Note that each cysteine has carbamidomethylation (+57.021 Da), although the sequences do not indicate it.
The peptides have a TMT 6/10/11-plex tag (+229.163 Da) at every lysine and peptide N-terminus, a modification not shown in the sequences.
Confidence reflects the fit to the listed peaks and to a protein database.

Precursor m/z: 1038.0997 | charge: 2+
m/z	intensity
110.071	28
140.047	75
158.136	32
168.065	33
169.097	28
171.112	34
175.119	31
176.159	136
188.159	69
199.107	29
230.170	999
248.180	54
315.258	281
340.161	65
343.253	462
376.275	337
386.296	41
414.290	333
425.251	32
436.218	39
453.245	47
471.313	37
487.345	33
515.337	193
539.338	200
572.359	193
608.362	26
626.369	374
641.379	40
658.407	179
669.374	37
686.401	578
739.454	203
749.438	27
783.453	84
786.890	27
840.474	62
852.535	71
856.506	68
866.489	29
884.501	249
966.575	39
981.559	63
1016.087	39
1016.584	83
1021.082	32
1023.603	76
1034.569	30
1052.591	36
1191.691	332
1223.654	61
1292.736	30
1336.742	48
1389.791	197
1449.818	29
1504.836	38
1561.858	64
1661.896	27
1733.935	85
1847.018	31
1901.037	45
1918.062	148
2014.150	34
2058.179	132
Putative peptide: IATGNPTPAGNILSYK
Confidence: 99%
Could also be: none
PTMs: only the fixed ones | Formula: C88[13C]8H157N21[15N]2O27 | Calculated mass: 2074.1828 Da | Mass error: +1.0 ppm | From protein: 7-dehydrocholesterol reductase (NEMVEDRAFT_v1g229921, A7SCZ5) | Protein positions: 51-66 | Precursor neutral mass: 2074.185 Da | Order taken from the database: none
Peak assignments:
110.071	28	?
140.047	75	?
158.136	32	?
168.065	33	?
169.097	28	int(PA)
171.112	34	int(PT-CO)
175.119	31	?
176.159	136	?
188.159	69	?
199.107	29	int(PT)
230.170	999	cleaved tag
248.180	54	?
315.258	281	a1
340.161	65	int(PAGN)
343.253	462	b1
376.275	337	y1
386.296	41	a2
414.290	333	b2
425.251	32	?
436.218	39	?
453.245	47	int(PAGNI)
471.313	37	?
487.345	33	a3
515.337	193	b3
539.338	200	y2
572.359	193	b4
608.362	26	y3-H2O
626.369	374	y3
641.379	40	?
658.407	179	a5
669.374	37	b5-NH3
686.401	578	b5
739.454	203	y4
749.438	27	?
783.453	84	b6
786.890	27	?
840.474	62	?
852.535	71	y5
856.506	68	a7
866.489	29	b7-H2O
884.501	249	b7
966.575	39	y6
981.559	63	b8
1016.087	39	?
1016.584	83	?
1021.082	32	?
1023.603	76	y7
1034.569	30	?
1052.591	36	b9
1191.691	332	y9
1223.654	61	b11
1292.736	30	y10
1336.742	48	b12
1389.791	197	y11
1449.818	29	b13
1504.836	38	?
1561.858	64	?
1661.896	27	y14
1733.935	85	?
1847.018	31	?
1901.037	45	?
1918.062	148	?
2014.150	34	?
2058.179	132	?

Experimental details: Biological source: Nematostella vectensis. The sample: material: decellularized mesoglea (extracellular matrix). Peptides were generated by digestion with trypsin. Source instrument: Q Exactive.